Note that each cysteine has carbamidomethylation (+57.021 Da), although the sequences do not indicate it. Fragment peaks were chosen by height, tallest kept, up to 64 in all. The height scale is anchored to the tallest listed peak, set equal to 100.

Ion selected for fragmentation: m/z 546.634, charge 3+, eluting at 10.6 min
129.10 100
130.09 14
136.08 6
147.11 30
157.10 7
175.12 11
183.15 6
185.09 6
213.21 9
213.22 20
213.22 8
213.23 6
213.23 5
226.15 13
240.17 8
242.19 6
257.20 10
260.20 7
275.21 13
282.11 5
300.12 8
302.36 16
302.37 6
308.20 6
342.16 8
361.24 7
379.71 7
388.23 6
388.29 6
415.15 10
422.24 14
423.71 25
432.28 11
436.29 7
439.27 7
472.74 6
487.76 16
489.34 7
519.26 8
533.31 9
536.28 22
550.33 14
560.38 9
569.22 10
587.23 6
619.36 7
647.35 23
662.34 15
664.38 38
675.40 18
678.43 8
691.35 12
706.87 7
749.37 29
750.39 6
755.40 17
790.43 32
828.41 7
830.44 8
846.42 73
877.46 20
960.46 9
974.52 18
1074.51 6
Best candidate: KKPPINNPSDDATIK
Match probability: 99%
Molecular formula: C71H120N20O24 | Intensity explained: 56% | Bond coverage: 12 of 14 | Cleavage: one end was not made by the enzyme
Fragment assignments: 129.10 (b2++), 130.09 (y1-NH3), 147.11 (y1), 157.10 (int PS-CO), 185.09 (int PS), 226.15 (b4++), 240.17 (b2-NH3), 242.19 (y2-H2O), 257.20 (b2), 260.20 (y2), 282.11 (int PSD-H2O), 300.12 (int PSD), 308.20 (int PPI), 361.24 (y3), 388.23 (b7-NH3++), 415.15 (int PSDD), 422.24 (int PPIN), 423.71 (y8++), 432.28 (y4), 436.29 (int KPPI), 536.28 (int PPINN), 587.23 (int PSDDAT), 662.34 (y6), 678.43 (b6), 691.35 (y13++), 749.37 (y7), 755.40 (y14++), 828.41 (y8-H2O), 846.42 (y8), 960.46 (y9), 1074.51 (y10)

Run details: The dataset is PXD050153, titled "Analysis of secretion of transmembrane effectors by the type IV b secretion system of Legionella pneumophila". Biological source: Legionella pneumophila. Protein digestion was performed with trypsin. For these measurements the instrument was Q Exactive and fragmentation was done by HCD.